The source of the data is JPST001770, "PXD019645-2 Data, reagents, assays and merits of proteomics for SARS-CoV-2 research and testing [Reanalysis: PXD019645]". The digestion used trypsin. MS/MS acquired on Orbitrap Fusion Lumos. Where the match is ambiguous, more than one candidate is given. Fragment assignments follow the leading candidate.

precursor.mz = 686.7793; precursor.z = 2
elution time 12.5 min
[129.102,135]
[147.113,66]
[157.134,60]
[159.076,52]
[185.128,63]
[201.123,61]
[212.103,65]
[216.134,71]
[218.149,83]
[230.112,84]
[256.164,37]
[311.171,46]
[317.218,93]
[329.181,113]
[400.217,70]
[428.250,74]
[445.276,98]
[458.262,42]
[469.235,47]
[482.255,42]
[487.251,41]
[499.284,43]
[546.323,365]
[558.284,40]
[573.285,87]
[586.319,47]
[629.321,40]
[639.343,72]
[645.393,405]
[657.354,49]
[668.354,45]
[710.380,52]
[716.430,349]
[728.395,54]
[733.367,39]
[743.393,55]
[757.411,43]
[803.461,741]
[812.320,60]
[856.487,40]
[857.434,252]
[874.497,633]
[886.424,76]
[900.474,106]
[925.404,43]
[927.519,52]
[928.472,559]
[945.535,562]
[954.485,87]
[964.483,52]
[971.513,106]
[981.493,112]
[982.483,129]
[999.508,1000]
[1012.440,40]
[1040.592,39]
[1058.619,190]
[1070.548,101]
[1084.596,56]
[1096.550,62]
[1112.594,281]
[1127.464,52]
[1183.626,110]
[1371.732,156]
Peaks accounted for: [(812.320, "y6"), (925.404, "y7"), (1012.440, "y8"), (1127.464, "y9")]
Interpretation: MNDSLEDMFDR
Est. probability: 0.90
Mods: none | Chemical formula: C55H85N15O22S2 | Precursor error: +0.4 ppm | Matched intensity: 2% | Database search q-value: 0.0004 | Neutral mass: 1371.544 Da | Stretches of unproven order: M1-N2, E6-R11